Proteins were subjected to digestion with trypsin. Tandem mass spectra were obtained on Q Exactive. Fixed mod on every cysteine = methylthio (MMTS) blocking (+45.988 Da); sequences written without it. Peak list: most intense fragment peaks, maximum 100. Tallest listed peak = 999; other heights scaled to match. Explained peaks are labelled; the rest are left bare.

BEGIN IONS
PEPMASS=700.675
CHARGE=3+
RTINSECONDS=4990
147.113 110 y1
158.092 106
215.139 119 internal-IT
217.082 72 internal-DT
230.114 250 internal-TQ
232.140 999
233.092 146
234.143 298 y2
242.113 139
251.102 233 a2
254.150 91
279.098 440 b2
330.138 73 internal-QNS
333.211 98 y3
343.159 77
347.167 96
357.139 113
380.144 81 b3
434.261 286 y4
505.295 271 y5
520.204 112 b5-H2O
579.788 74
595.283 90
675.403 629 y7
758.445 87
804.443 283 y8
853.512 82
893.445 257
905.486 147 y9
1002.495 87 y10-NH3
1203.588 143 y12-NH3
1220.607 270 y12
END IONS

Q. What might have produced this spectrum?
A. YDTSAITQNSNTEGLATVSK - 99%

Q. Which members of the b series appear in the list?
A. b2 and b3.

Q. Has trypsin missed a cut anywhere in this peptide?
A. None were missed.

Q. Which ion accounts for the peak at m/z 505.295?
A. That peak, m/z 505.295, is y5: the last 5 residues (ATVSK), charge 1+.

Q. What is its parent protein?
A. Myosin-4 (MYO4, P32492), residues 1445 to 1464.